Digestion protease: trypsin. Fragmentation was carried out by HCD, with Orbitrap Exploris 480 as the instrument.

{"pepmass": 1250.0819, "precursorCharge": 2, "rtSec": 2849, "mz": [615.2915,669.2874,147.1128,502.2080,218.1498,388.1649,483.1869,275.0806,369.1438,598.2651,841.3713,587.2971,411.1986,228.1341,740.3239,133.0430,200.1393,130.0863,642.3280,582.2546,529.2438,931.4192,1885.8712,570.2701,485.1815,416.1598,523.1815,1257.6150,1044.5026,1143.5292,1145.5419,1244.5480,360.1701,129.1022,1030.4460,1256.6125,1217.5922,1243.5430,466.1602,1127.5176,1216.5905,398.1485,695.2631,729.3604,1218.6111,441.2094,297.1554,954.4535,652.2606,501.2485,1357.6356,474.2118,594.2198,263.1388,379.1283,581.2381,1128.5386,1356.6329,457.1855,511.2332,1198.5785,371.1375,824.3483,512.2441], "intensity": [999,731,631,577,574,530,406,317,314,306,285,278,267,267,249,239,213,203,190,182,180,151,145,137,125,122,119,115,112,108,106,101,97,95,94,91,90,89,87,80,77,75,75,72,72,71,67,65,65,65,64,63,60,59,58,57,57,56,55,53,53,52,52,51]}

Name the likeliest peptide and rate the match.
NLC(+57.02)NIPC(+57.02)SALLSSDITASVNC(+47.98)AK 0.90

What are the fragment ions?
147.1128 (y1), 218.1498 (y2), 369.1438 (y3), 483.1869 (y4), 582.2546 (y5), 669.2874 (y6), 740.3239 (y7), 841.3713 (y8), 954.4535 (y9), 1243.5430 (y12), 1356.6329 (y13), 228.1341 (b2), 388.1649 (b3), 502.2080 (b4), 615.2915 (b5), 1030.4460 (b9), 1143.5292 (b10), 1256.6125 (b11), 129.1022 (y1-H2O), 130.0863 (y1-NH3), 466.1602 (y4-NH3), 652.2606 (y6-NH3), 824.3483 (y8-NH3), 1127.5176 (y21-H2O++), 371.1375 (b3-NH3), 485.1815 (b4-NH3), 598.2651 (b5-NH3), 200.1393 (a2), 360.1701 (a3), 474.2118 (a4), 587.2971 (a5), 275.0806 (int(C(+57.02)N)), 416.1598 (int(PC(+57.02)SA)), 501.2485 (int(LC(+57.02)NI)), 529.2438 (int(PC(+57.02)SAL)), 642.3280 (int(PC(+57.02)SALL)), 133.0430 (immonium C(cam)), 1244.5480 (y12 M+1), 1257.6150 (b11 M+1), 1357.6356 (y13 M+1)

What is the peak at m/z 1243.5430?
The ion y12 accounts for m/z 1243.5430: the last 12 residues (SSDITASVNCAK), charge 1+.

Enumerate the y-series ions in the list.
y1, y2, y3, y4, y5, y6, y7, y8, y9, y12 and y13.

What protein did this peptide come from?
Lysozyme C (LYZ, P00698, Gallus gallus), residues 92 to 114.

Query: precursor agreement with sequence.
We calculate m/z 1250.0798, so the error is +1.7 ppm.